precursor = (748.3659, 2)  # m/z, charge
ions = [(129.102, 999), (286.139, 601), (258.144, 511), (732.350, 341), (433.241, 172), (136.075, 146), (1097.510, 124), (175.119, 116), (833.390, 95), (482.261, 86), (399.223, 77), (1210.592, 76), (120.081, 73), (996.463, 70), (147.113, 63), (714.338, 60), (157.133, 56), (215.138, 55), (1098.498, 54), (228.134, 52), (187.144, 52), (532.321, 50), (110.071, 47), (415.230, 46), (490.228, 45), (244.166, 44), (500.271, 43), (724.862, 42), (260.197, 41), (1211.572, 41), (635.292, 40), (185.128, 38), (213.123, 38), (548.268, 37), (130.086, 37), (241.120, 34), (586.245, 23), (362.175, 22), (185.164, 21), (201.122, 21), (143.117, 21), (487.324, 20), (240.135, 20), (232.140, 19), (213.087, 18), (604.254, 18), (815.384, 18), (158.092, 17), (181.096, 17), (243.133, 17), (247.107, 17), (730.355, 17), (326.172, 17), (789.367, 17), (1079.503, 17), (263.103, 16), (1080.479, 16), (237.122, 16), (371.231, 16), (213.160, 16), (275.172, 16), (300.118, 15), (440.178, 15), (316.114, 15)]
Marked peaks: y1+ at 147.113, y2+ at 275.172, y4+ at 433.241, y5+ at 548.268, y6+ at 635.292, y7+ at 732.350, y8+ at 833.390, y9+ at 996.463, y10+ at 1097.510, y11+ at 1210.592, b2+ at 286.139, b3+ at 399.223, b4+ at 500.271, y1-NH3+ at 130.086, y4-H2O+ at 415.230, y7-H2O+ at 714.338, y8-H2O+ at 815.384, y10-H2O+ at 1079.503, y10-NH3+ at 1080.479, b4-H2O+ at 482.261, a1+ at 129.102, a2+ at 258.144, a3+ at 371.231, int. IT-CO at 187.144, int. IT at 215.138, int. EI at 243.133, int. PSD at 300.118, int. PSDGTQ at 586.245, immonium Y at 136.075
Proposed peptides:
#1 (cam)-VEITYTPSDGTQK [0.70]
Observed mass: 1494.717 Da

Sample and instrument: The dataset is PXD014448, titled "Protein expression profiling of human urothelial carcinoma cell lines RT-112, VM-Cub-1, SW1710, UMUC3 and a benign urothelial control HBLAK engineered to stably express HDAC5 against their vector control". This one is from Homo sapiens. Sample conditions: strain: RT-112; material: cultured cells; genotype: HDAC5 overexpression (lentiviral); health: urothelial carcinoma; medium: DMEM GlutaMAX with 10% fetal calf serum. Proteolytic enzyme: trypsin. Spectra from Q Exactive, fragmentation method HCD.